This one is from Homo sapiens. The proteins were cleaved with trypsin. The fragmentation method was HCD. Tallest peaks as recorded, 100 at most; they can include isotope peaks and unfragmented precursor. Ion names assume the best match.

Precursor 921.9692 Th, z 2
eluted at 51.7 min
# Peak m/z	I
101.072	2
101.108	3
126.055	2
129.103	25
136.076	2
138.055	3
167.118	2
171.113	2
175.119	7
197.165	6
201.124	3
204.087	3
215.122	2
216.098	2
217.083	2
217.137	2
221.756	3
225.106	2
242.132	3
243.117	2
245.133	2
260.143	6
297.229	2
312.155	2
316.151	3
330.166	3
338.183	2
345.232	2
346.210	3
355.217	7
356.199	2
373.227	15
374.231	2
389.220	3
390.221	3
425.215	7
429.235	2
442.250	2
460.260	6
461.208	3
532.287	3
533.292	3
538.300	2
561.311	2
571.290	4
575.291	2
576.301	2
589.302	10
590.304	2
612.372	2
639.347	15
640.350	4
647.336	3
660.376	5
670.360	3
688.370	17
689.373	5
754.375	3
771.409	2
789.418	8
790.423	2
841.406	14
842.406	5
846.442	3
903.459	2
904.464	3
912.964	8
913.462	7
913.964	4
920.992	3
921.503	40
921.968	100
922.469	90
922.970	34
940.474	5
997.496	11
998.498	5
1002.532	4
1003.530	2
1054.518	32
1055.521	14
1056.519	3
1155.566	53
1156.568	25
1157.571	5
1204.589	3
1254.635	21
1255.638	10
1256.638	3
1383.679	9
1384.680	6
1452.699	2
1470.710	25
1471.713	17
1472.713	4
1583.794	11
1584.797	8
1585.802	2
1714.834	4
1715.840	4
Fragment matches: y(1) 175.119, y(2) 338.183, y(3) 425.215, y(4) 538.300, y(5) 639.347, y(6) 754.375, y(7) 841.406, y(8) 940.474, y(9) 997.496, y(10) 1054.518, y(11) 1155.566, y(12) 1254.635, y(13) 1383.679, y(14) 1470.710, y(15) 1583.794, y(16) 1714.834, b(2) 260.143, b(3) 373.227, b(4) 460.260, b(5) 589.302, b(6) 688.370, b(7) 789.418, b(8) 846.442, b(9) 903.459, b(10) 1002.532, b(12) 1204.589, y(14)-H2O 1452.699, b(2)-H2O 242.132, b(2)-NH3 243.117, b(3)-H2O 355.217, b(3)-NH3 356.199, b(4)-H2O 442.250, b(5)-H2O 571.290, b(6)-H2O 670.360, b(7)-H2O 771.409, a(1) 101.108, a(3) 345.232, a(5) 561.311, a(6) 660.376, precursor-H2O(2+) 912.964, precursor(2+) 921.968, int. IS 201.124, int. TGG 216.098, int. SE 217.083, int. MI-CO 217.137, int. MI 245.133, int. ISE-H2O 312.155, int. SEV 316.151, int. ISE 330.166, int. ISEV 429.235, int. MISE 461.208, Y immonium 136.076, b(3) iso1 374.231, b(5) iso1 590.304, y(5) iso1 640.350, b(6) iso1 689.373, b(7) iso1 790.423, y(7) iso1 842.406, precursor-H2O(2+) iso1 913.462, precursor-H2O(2+) iso2 913.964, precursor(2+) iso1 922.469, precursor(2+) iso2 922.970, y(9) iso1 998.498, b(10) iso1 1003.530, y(10) iso1 1055.521, y(10) iso2 1056.519, y(11) iso1 1156.568, y(11) iso2 1157.571, y(12) iso1 1255.638, y(12) iso2 1256.638, y(13) iso1 1384.680, y(14) iso1 1471.713, y(14) iso2 1472.713, y(15) iso1 1584.797, y(15) iso2 1585.802, y(16) iso1 1715.840
Proposed peptide: KMISEVTGGVSDTISYR, probability 0.99
Modifications: none
Formula: C78H131N21O28S
Calculated mass: 1841.9193 Da
Matched intensity: 86%
Taxon: Homo sapiens
Neutral mass: 1841.924 Da